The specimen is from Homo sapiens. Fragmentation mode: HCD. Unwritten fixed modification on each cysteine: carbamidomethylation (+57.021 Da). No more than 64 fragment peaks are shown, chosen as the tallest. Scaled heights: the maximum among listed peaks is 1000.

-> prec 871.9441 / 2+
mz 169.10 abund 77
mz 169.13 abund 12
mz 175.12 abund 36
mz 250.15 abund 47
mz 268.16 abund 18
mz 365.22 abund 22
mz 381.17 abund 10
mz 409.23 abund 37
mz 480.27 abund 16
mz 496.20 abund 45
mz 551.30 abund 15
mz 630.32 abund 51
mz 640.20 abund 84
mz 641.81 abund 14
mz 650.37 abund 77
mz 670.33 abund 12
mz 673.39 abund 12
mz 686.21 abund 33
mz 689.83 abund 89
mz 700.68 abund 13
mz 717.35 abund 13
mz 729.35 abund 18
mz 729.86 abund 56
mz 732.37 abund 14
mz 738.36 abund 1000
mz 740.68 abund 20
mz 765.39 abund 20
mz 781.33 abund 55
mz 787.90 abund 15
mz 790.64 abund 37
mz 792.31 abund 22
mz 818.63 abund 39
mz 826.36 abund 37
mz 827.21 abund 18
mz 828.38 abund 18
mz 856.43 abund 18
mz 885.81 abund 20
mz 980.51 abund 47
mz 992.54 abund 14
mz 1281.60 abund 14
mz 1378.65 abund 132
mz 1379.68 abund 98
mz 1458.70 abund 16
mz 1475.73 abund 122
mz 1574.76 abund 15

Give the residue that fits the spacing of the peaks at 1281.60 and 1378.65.
With a residue mass of 97.05, proline (P) matches the gap of 97.05.

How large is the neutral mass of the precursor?
It is 1741.874 Da, since (m/z − 1.00728) × 2 gives that value.

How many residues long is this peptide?
It has 17 residues.

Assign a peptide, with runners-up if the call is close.
APVPPGEDSKDVAAPHR [firm]

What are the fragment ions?
b2 = 169.10, y1 = 175.12, b3-H2O = 250.15, b3 = 268.16, b4 = 365.22, PPGE internal = 381.17, y3 = 409.23, y4 = 480.27, PPGED internal = 496.20, y5 = 551.30, b7-H2O = 630.32, y6 = 650.37, y13++ = 689.83, y14-H2O++ = 729.35, y14-NH3++ = 729.86, y14++ = 738.36, y7 = 765.39, y15++ = 787.90, y9 = 980.51, y12 = 1281.60, y13 = 1378.65, y14-NH3 = 1458.70, y14 = 1475.73, y15 = 1574.76

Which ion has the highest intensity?
Ion y14++ is the peak at m/z 738.36: the last 14 residues (PPGEDSKDVAAPHR), charge 2+.

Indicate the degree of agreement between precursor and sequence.
Error -0.6 ppm vs. calculated m/z 871.9446.

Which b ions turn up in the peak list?
b2, b3 and b4.